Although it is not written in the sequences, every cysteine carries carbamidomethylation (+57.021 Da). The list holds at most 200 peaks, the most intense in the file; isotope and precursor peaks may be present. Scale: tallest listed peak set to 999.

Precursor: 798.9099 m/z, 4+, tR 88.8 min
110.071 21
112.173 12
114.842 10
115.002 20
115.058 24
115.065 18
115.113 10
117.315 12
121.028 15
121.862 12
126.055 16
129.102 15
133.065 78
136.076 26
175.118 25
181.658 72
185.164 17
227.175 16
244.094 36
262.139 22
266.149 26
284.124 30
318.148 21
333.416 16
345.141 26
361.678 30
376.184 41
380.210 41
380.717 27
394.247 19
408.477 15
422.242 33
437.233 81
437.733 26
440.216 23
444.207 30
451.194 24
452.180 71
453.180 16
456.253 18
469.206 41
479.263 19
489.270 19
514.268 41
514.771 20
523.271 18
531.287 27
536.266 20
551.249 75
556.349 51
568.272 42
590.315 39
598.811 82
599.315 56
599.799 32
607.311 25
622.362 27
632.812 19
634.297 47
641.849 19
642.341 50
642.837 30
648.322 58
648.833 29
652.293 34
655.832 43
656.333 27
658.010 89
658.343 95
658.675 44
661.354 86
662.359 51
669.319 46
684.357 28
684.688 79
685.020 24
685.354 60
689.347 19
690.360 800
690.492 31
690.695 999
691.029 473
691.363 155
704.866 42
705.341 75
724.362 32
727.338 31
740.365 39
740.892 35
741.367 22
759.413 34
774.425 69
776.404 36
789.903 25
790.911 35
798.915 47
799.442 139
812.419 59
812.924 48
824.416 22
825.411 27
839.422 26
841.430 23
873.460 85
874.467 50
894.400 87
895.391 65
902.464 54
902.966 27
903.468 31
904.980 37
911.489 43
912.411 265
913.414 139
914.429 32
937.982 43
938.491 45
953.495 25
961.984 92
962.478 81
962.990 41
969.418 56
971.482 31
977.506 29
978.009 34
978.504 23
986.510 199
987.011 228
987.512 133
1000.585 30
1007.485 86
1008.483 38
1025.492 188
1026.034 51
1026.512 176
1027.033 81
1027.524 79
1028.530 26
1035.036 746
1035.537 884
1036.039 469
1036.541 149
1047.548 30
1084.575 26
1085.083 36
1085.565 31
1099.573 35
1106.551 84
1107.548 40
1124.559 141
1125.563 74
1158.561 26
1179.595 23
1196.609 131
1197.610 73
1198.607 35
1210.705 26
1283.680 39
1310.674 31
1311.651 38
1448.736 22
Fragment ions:
- y(2), 262.139
- y(3), 376.184
- y(4), 489.270
- y(5), 590.315
- y(6), 661.354
- y(8), 911.489
- y(8)^2+, 456.253
- y(10), 1099.573
- y(11), 1196.609
- y(11)^2+, 598.811
- y(12), 1310.674
- y(12)^2+, 655.832
- y(13)^2+, 724.362
- y(15)^2+, 824.416
- y(17)^2+, 902.464
- y(18)^2+, 937.982
- y(19)^2+, 986.510
- y(19)^3+, 658.010
- y(20)^2+, 1035.036
- y(20)^3+, 690.360
- y(21)^2+, 1084.575
- b(5), 469.206
- b(6), 568.272
- b(7), 669.319
- b(8), 740.365
- b(10), 912.411
- b(11), 1025.492
- b(12), 1124.559
- b(22)^2+, 1047.548
- y(1)-18, 129.102
- y(11)-17, 1179.595
- y(19)-18^2+, 977.506
- y(20)-18^2+, 1026.034
- y(20)-17^2+, 1026.512
- b(5)-18, 451.194
- b(5)-17, 452.180
- b(6)-17, 551.249
- b(7)-17, 652.293
- b(10)-18, 894.400
- b(10)-17, 895.391
- b(11)-18, 1007.485
- b(12)-18, 1106.551
- precursor^4+, 798.915
- internal-AGD, 244.094
- internal-PPA, 266.149
- internal-PGE, 284.124
- internal-TAGD, 345.141
- internal-PPAGV, 422.242
- internal-TLND, 444.207
- internal-PGMHI, 536.266
- imm(H), 110.071
- b(5)-17 M+1, 453.180
- y(11)^2+ M+1, 599.315
- y(12)^2+ M+1, 656.333
- y(19)^3+ M+1, 658.343
- y(19)^3+ M+2, 658.675
- y(6) M+1, 662.359
- y(20)^3+ M+1, 690.695
- y(20)^3+ M+2, 691.029
- y(20)^3+ M+3, 691.363
- b(8) M+1, 741.367
- y(17)^2+ M+1, 902.966
- y(17)^2+ M+2, 903.468
- b(10) M+1, 913.414
- y(18)^2+ M+1, 938.491
- y(19)-18^2+ M+1, 978.009
- y(19)-18^2+ M+2, 978.504
- y(19)^2+ M+1, 987.011
- y(19)^2+ M+2, 987.512
- b(11)-18 M+1, 1008.483
- y(20)^2+ M+1, 1035.537
- y(20)^2+ M+2, 1036.039
- y(20)^2+ M+3, 1036.541
- y(21)^2+ M+1, 1085.083
- b(12)-18 M+1, 1107.548
- b(12) M+1, 1125.563
- y(11) M+1, 1197.610
- y(11) M+2, 1198.607
Hits:
1. QGPGEVTAGDIVPPAGVTVHNPGMHIATLNDK (very high, 99%)
PTMs: none; Elemental formula: C138H222N40O45S; Calculated monoisotopic mass: 3191.6033 Da; Mass error: +2.2 ppm; Intensity explained: 74%; Bond coverage: 21 of 31; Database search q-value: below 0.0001; Organism: Mycobacterium tuberculosis; Neutral mass: 3191.610 Da; Residues the ladder does not order: Q1-E5, G9-D10, G16-V17, T18-V19, G23-M24, H25-I26, D31-K32

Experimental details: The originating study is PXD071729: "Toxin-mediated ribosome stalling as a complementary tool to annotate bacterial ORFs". Origin (species): Mycobacterium tuberculosis H37Rv. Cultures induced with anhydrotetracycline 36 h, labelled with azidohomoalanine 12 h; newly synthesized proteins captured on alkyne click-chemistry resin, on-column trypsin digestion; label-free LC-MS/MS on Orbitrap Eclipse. Digestion: trypsin. Spectra were acquired on Orbitrap Eclipse.